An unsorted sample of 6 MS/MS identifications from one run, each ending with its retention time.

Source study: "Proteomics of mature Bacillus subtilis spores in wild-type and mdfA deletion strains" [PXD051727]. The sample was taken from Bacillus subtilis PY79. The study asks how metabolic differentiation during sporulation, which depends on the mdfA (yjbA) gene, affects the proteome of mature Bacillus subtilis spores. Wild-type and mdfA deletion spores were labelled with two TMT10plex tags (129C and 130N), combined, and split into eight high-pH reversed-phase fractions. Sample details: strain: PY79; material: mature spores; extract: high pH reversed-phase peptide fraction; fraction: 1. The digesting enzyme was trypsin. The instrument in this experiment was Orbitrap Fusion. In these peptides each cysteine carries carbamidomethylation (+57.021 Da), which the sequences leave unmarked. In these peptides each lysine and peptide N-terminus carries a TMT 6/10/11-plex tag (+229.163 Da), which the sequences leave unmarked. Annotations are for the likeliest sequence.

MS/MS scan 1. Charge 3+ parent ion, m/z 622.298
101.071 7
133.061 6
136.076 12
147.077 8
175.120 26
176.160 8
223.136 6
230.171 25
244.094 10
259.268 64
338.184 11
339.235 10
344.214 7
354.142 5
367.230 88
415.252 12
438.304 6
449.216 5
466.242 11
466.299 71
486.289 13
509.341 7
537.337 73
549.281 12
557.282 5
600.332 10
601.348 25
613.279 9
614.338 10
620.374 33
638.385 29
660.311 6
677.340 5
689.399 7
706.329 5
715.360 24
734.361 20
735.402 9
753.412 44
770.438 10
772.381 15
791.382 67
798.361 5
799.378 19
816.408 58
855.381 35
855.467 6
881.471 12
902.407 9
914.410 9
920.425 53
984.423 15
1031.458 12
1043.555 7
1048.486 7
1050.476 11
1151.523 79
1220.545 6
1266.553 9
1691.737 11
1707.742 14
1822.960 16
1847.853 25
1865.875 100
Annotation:
m/z 101.071: imm. Q
m/z 136.076: imm. Y
m/z 175.120: y1
m/z 223.136: y3++
m/z 230.171: whole tag
m/z 344.214: b1
m/z 415.252: b2
m/z 486.289: b3
m/z 557.282: y4-NH3
m/z 600.332: b4
m/z 799.378: y6-NH3
m/z 816.408: y6
m/z 914.410: y7-NH3
m/z 1151.523: y9
Interpretation: NAANNGYDNQENRR (good, 95%)
Probably mixed in: HVATNQEGGQM[+15.9949]QYR/3 at m/z 621.97, with y2 338.184, y3 466.242, b2 466.299, b3 537.337, y4 613.279, b4 638.385, y6 798.361, y7 855.381, y8 984.423
Eluted at 11.9 min

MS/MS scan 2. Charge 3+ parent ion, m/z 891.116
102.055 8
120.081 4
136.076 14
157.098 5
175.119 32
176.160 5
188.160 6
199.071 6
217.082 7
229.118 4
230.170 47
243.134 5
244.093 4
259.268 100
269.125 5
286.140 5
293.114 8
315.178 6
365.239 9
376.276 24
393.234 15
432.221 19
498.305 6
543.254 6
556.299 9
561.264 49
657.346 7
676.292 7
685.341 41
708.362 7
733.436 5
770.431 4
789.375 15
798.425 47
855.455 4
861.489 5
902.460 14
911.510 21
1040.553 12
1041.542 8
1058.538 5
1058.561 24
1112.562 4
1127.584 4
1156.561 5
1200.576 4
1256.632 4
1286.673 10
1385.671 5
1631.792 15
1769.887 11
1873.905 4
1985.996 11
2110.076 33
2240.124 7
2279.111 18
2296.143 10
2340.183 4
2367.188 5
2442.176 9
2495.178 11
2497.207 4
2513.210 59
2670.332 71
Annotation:
m/z 102.055: imm. E
m/z 136.076: imm. Y
m/z 175.119: y1
m/z 199.071: int ES-H2O
m/z 217.082: int ES
m/z 229.118: int LD
m/z 230.170: whole tag
m/z 243.134: int EL
m/z 293.114: int YE
m/z 365.239: a1
m/z 393.234: b1
m/z 432.221: y4
m/z 498.305: int LDRI
m/z 543.254: y5-H2O
m/z 556.299: b2
m/z 561.264: y5
m/z 657.346: a3
m/z 676.292: y6
m/z 685.341: b3
m/z 708.362: y12++
m/z 770.431: a4
m/z 789.375: y7
m/z 798.425: b4
m/z 902.460: y8
m/z 911.510: b5
m/z 1040.553: b6
m/z 1041.542: y9-NH3
m/z 1058.561: y9
m/z 1127.584: b7
m/z 1156.561: y10-NH3
m/z 1256.632: b8
m/z 1286.673: y11
m/z 1385.671: b9
m/z 1631.792: y14
m/z 1769.887: b12
m/z 1873.905: y16
m/z 2240.124: b16
m/z 2279.111: y19
m/z 2497.207: b19
Interpretation: YYELIESEELDRILDEGAER (firm, 99%)
Eluted at 93.8 min

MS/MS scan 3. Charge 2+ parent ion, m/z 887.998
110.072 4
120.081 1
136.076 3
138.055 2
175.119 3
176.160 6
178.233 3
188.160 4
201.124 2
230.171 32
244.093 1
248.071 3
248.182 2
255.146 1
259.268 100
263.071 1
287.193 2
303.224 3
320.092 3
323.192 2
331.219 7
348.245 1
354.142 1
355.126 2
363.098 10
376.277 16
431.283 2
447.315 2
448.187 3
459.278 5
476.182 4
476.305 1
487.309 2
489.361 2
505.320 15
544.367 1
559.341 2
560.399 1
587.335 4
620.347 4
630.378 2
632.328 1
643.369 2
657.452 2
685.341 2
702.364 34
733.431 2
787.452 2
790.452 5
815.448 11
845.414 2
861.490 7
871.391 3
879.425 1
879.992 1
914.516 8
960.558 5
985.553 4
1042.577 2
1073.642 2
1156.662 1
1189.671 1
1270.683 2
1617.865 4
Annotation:
m/z 230.171: whole tag
m/z 303.224: a1
m/z 331.219: b1
m/z 376.277: y1
m/z 431.283: a2
m/z 459.278: b2
m/z 487.309: y2-H2O
m/z 505.320: y2
m/z 559.341: a3
m/z 587.335: b3
m/z 620.347: y3
m/z 685.341: b4-NH3
m/z 702.364: b4
m/z 733.431: y4
m/z 787.452: a5
m/z 790.452: y5
m/z 815.448: b5
m/z 861.490: y6
m/z 914.516: b6
m/z 960.558: y7
m/z 985.553: b7
m/z 1042.577: b8
m/z 1073.642: y8
m/z 1270.683: b10
Interpretation: TQQDIVAGLDEK (firm, 99%)
Eluted at 55.6 min

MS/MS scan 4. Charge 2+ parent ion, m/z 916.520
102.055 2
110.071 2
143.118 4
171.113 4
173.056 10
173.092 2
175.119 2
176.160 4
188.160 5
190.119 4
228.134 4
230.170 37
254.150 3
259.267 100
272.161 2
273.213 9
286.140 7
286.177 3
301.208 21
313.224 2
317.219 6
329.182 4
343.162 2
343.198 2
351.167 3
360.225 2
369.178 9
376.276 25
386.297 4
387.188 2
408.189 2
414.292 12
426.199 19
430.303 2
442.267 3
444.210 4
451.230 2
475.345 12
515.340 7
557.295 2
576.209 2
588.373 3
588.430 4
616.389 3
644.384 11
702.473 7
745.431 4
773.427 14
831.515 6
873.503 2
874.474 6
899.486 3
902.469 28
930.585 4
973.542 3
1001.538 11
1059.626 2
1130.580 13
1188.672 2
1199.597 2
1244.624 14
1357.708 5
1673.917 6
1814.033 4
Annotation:
m/z 102.055: imm. E
m/z 228.134: int NI
m/z 230.170: whole tag
m/z 273.213: a1
m/z 301.208: b1
m/z 343.162: int VEN
m/z 376.276: y1
m/z 386.297: a2
m/z 414.292: b2
m/z 475.345: y2
m/z 515.340: b3
m/z 588.430: y3
m/z 616.389: a4
m/z 644.384: b4
m/z 702.473: y4
m/z 745.431: a5
m/z 773.427: b5
m/z 831.515: y5
m/z 874.474: a6
m/z 902.469: b6
m/z 930.585: y6
m/z 973.542: a7
m/z 1001.538: b7
m/z 1059.626: y7
m/z 1130.580: b8
m/z 1188.672: y8
m/z 1244.624: b9
m/z 1357.708: b10
Interpretation: ALTEEEVENIVK (firm, 99%)
Eluted at 70.8 min

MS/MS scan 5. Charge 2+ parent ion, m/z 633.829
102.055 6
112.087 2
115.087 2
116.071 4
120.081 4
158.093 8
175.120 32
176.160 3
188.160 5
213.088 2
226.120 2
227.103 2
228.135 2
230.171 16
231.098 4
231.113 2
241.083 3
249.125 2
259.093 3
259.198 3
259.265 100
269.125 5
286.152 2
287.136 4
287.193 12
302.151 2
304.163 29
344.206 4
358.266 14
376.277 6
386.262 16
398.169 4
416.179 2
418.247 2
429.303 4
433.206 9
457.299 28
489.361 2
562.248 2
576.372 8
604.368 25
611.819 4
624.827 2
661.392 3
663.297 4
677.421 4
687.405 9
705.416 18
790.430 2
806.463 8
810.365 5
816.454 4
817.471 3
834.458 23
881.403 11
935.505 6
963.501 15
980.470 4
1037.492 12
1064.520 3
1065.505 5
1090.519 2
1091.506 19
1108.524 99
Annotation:
m/z 102.055: imm. E
m/z 112.087: imm. R-NH3
m/z 120.081: imm. F
m/z 158.093: y1-NH3
m/z 175.120: y1
m/z 213.088: int TE-H2O
m/z 230.171: whole tag
m/z 231.098: int TE
m/z 231.113: int FT-H2O
m/z 241.083: int EE-H2O
m/z 249.125: int FT
m/z 259.093: int EE
m/z 259.198: a1
m/z 286.152: y2-H2O
m/z 287.136: y2-NH3
m/z 287.193: b1
m/z 304.163: y2
m/z 358.266: a2
m/z 386.262: b2
m/z 416.179: y3-NH3
m/z 429.303: a3
m/z 433.206: y3
m/z 457.299: b3
m/z 562.248: y4
m/z 576.372: a4
m/z 604.368: b4
m/z 624.827: p-H2O++
m/z 663.297: y5
m/z 677.421: a5
m/z 687.405: b5-H2O
m/z 705.416: b5
m/z 806.463: a6
m/z 810.365: y6
m/z 816.454: b6-H2O
m/z 834.458: b6
m/z 881.403: y7
m/z 935.505: a7
m/z 963.501: b7
m/z 980.470: y8
Interpretation: GVAFTEEER (firm, 99%)
Eluted at 34.7 min

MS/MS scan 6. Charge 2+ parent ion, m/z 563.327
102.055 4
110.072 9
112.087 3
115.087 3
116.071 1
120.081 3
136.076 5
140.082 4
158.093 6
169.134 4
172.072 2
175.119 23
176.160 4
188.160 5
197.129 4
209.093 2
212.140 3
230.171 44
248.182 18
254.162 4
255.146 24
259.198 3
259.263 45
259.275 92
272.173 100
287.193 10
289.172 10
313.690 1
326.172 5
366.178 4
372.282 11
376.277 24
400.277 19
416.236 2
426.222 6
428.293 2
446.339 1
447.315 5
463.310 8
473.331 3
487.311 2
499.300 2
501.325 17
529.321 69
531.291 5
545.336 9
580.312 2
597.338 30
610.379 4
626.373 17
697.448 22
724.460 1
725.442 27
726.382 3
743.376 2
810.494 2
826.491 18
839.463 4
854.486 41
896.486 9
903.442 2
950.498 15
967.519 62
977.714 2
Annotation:
m/z 102.055: imm. E
m/z 112.087: imm. R-NH3
m/z 158.093: y1-NH3
m/z 169.134: int PV-CO
m/z 175.119: y1
m/z 197.129: int PV
m/z 230.171: whole tag
m/z 254.162: y2-H2O
m/z 255.146: y2-NH3
m/z 259.198: a1
m/z 272.173: y2
m/z 287.193: b1
m/z 326.172: int EPV
m/z 372.282: a2
m/z 400.277: b2
m/z 501.325: a3
m/z 529.321: b3
m/z 580.312: y5-NH3
m/z 597.338: y5
m/z 626.373: b4
m/z 697.448: a5
m/z 725.442: b5
m/z 726.382: y6
m/z 826.491: a6
m/z 839.463: y7
m/z 854.486: b6
Interpretation: GLEPVEPR (firm, 99%)
Eluted at 34.3 min